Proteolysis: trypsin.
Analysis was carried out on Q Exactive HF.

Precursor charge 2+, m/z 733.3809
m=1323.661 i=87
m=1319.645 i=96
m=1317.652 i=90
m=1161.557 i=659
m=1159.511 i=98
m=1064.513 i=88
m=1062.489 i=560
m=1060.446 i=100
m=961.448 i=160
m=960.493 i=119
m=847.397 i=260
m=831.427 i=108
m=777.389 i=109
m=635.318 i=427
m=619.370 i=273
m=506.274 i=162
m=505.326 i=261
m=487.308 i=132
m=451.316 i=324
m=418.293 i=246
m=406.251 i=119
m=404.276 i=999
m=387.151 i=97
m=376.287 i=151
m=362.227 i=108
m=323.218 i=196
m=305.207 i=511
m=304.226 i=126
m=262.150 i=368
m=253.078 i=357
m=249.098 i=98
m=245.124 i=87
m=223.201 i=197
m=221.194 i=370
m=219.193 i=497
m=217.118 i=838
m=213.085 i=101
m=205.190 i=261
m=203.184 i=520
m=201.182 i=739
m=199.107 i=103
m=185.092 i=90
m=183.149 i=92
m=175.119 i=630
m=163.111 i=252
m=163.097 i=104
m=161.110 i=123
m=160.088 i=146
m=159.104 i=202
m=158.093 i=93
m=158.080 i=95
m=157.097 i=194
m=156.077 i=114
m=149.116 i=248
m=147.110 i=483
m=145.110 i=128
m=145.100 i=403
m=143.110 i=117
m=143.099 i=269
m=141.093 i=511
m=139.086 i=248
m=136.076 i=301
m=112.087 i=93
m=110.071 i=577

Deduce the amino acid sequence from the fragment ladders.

The neutral mass calculated from the precursor m/z 733.3809 and charge 2+ is 1464.747 Da.

Reading the y ions from the C-terminus, with water plus a proton (19.018) as the start:
y1 175.119: +156.101 = R
y2 262.150: +87.031 = S
y4 506.274: +244.124 = maybe F + P, or L/I + M; order not shown
y5 635.318: +129.044 = E
y7 847.397: +212.079 = maybe D + P; order not shown
y8 961.448: +114.051 = N
y9 1062.489: +101.041 = T
Interval from the last y ion to the full peptide (MH+): 403.27 = V with the terminal +304.21

Start at 1.007 (a proton) and follow the b series from the N-terminus:
b1 404.276: +403.269 = V with the terminal +304.21
b2 505.326: +101.050 = T
b3 619.370: +114.044 = N
b? 960.493: +341.123 = an unresolved gap

Partial sequence: [+304.2054]-VTN(212.079 Da)E(244.124 Da)SR.

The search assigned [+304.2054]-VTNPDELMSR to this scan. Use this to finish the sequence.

PD accounts for the 212.079 gap (calc. 212.080).
LM accounts for the 244.124 gap (calc. 244.125).
Peptide mass: 1464.755 Da (calculated).

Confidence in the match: 99%
Interpreted peaks: b1 = 404.28, y1 = 175.12, y9 = 1062.49, y5 = 635.32, y2 = 262.15, b3 = 619.37, b2 = 505.33, y7 = 847.40, y4 = 506.27, y8 = 961.45, a1 = 376.29, b6 = 960.49, Imm-R-NH3 = 112.09, y1-NH3 = 158.09, y2-NH3 = 245.12